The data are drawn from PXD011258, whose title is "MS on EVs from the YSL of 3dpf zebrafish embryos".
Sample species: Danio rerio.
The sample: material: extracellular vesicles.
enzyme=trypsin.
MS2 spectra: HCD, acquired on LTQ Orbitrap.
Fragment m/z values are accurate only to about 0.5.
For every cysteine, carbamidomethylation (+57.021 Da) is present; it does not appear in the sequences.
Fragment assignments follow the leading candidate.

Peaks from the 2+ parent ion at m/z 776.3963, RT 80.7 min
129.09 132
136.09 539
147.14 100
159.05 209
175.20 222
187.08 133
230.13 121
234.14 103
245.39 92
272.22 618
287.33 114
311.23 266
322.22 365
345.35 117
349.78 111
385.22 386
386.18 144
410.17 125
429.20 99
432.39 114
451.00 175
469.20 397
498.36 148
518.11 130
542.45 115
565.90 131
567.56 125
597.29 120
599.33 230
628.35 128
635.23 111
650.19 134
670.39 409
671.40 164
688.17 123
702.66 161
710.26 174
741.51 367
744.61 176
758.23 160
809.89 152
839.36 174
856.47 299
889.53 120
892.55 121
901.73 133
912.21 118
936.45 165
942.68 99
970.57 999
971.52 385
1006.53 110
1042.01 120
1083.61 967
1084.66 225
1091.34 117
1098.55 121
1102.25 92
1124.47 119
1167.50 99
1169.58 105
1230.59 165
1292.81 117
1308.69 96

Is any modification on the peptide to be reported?
Yep: oxidation on M4.

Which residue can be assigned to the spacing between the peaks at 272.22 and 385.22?
For a gap of 113.00, the match is leucine or isoleucine (L/I), with residue mass 113.08.

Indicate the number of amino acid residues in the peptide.
The peptide has 14 residues.

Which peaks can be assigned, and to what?
imm. Y 136.09; b2 159.05; y1 175.20; y2 272.22; b3 322.22; y3 385.22; y3 iso1 386.18; b4 469.20; y4 498.36; y10^2 542.45; y5 599.33; y6 670.39; y6 iso1 671.40; y7 741.51; y8 856.47; b9-NH3 936.45; y9 970.57; y9 iso1 971.52; y10 1083.61; y10 iso1 1084.66; b11 1167.50; y11 1230.59

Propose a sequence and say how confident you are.
SAYM[+15.9949]INDAATILPR [confident, 99%]

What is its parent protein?
Vitellogenin 2 (vtg2, Q1MTC4), residues 647 to 660 (not unique: other genes encoding it, 6).

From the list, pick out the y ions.
y1, y2, y3, y4, y5, y6, y7, y8, y9, y10 and y11.

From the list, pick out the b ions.
b2, b3, b4 and b11.

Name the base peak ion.
That's y9 at m/z 970.57, in other words the last 9 residues (NDAATILPR), charge 1+.